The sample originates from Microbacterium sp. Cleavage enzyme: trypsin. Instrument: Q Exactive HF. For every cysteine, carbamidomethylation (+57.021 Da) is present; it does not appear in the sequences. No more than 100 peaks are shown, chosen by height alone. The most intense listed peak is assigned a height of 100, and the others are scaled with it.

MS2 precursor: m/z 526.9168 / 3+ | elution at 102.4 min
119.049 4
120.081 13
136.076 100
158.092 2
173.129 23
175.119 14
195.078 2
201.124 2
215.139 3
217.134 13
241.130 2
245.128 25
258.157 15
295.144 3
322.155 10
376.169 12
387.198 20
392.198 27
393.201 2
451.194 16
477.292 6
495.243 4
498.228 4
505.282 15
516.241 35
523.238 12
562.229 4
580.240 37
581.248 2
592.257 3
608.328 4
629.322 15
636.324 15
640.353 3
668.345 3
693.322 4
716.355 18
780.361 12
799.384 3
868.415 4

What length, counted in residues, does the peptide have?
It has 12 residues.

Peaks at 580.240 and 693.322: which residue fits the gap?
Between the peaks lies a gap of 113.082, matching leucine or isoleucine (L/I), for which the residue mass is 113.084.

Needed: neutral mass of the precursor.
1577.729 Da, which is the difference m/z − 1.00728 multiplied by 3.

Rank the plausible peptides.
MPFFLYSLEEM[Oxidation]R - 0.99

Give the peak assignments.
136.076 imm Y
580.240 y4
516.241 y4-CH4SO
392.198 internal PFF
245.128 internal PF
173.129 internal SL-CO
387.198 y3-CH4SO
716.355 y6-CH4SO
451.194 y3
258.157 y2-CH4SO
636.324 b5
505.282 internal PFFL
629.322 y5-CH4SO
175.119 y1
217.134 internal PF-CO
120.081 imm F
780.361 y6
523.238 b4
376.169 b3
322.155 y2
608.328 a5
562.229 y4-H2O
693.322 y5
868.415 b7-H2O
495.243 a4
799.384 b6
295.144 internal FF
668.345 internal PFFLY
581.248 y4 isotope
201.124 internal SL
393.201 internal PFF isotope
158.092 y1-NH3